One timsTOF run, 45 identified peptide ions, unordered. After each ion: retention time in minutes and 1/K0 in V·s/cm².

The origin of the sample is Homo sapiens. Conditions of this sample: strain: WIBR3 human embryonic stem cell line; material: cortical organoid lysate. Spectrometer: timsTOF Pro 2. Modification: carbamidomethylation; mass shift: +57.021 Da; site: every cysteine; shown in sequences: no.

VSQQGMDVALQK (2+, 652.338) RT 27.1 min; 1/K0 = 0.893
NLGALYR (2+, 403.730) RT 24.7 min; 1/K0 = 0.735
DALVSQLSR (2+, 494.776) RT 33.9 min; 1/K0 = 0.815
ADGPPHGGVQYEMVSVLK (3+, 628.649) RT 50.3 min; 1/K0 = 0.796
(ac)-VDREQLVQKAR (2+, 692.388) RT 21.8 min; 1/K0 = 0.974
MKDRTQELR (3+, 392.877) RT 3.5 min; 1/K0 = 0.693
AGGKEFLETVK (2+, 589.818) RT 23.2 min; 1/K0 = 0.871
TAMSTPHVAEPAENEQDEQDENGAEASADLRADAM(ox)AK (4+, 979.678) RT 39.8 min; 1/K0 = 1.041
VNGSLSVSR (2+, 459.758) RT 12.6 min; 1/K0 = 0.775
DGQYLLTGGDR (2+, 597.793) RT 33.8 min; 1/K0 = 0.857
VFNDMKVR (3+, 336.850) RT 17.9 min; 1/K0 = 0.690
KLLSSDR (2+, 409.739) RT 3.7 min; 1/K0 = 0.759
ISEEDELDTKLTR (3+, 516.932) RT 32.5 min; 1/K0 = 0.798
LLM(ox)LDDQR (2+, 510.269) RT 30.6 min; 1/K0 = 0.825
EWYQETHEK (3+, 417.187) RT 12.6 min; 1/K0 = 0.700
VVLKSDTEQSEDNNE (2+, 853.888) RT 14.8 min; 1/K0 = 1.008
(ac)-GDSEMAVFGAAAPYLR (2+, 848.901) RT 82.0 min; 1/K0 = 1.135
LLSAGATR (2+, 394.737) RT 10.6 min; 1/K0 = 0.741
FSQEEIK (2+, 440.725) RT 13.8 min; 1/K0 = 0.780
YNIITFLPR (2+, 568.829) RT 65.7 min; 1/K0 = 0.851
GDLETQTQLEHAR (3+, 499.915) RT 19.2 min; 1/K0 = 0.755
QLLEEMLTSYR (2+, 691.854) RT 63.8 min; 1/K0 = 0.950
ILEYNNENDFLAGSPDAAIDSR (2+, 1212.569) RT 61.6 min; 1/K0 = 1.207
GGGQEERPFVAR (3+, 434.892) RT 12.0 min; 1/K0 = 0.731
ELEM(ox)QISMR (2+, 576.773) RT 29.0 min; 1/K0 = 0.852
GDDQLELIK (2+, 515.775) RT 39.1 min; 1/K0 = 0.818
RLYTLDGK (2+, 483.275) RT 15.6 min; 1/K0 = 0.811
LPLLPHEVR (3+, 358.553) RT 37.1 min; 1/K0 = 0.711
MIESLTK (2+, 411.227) RT 19.6 min; 1/K0 = 0.769
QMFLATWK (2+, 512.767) RT 52.1 min; 1/K0 = 0.808
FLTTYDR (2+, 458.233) RT 24.7 min; 1/K0 = 0.789
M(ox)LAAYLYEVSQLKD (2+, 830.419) RT 65.9 min; 1/K0 = 1.016
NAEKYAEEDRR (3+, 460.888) RT 3.9 min; 1/K0 = 0.727
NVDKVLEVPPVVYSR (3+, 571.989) RT 53.8 min; 1/K0 = 0.777
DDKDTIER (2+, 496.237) RT 1.0 min; 1/K0 = 0.777
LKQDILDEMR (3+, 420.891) RT 38.2 min; 1/K0 = 0.726
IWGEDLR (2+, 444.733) RT 36.0 min; 1/K0 = 0.784
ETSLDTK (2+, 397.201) RT 0.9 min; 1/K0 = 0.722
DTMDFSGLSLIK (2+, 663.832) RT 70.5 min; 1/K0 = 0.914
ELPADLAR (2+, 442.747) RT 29.7 min; 1/K0 = 0.777
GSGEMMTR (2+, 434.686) RT 6.1 min; 1/K0 = 0.745
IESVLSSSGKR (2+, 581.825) RT 11.8 min; 1/K0 = 0.861
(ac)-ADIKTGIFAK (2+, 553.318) RT 45.0 min; 1/K0 = 0.864
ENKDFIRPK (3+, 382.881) RT 7.4 min; 1/K0 = 0.683
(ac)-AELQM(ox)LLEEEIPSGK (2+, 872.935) RT 93.4 min; 1/K0 = 1.040